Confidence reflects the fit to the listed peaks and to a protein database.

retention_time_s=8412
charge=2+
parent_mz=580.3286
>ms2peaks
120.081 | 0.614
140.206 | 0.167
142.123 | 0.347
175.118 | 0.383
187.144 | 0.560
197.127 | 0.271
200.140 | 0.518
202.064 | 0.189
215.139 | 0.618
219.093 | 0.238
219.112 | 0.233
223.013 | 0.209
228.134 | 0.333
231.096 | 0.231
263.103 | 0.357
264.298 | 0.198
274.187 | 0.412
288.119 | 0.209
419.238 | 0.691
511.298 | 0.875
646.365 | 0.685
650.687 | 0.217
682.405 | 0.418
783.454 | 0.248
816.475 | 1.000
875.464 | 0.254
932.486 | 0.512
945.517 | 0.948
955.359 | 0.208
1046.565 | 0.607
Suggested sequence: ITEGINLPFR (very strong, 99%)
PTMs: none | Elemental formula: C53H86N14O15 | Error: +2.5 ppm
What each peak is: imm F = 120.081, y1 = 175.118, a2 = 187.144, b2-H2O = 197.127, int IN-CO = 200.140, b2 = 215.139, int IN = 228.134, int TE = 231.096, int TEG = 288.119, y3 = 419.238, y5 = 646.365, y7 = 816.475, y8 = 945.517, y9 = 1046.565

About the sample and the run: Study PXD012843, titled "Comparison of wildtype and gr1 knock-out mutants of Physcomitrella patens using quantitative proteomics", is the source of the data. Biological source: Physcomitrium patens. Sample conditions: material: protonema; treatment: high light; time: 1 h; mixed genotypes: wild type background (plastid roGFP2 sensor line) and gr1 knockout. The sample was digested using trypsin. Note that the data were acquired on Q Exactive with HCD fragmentation.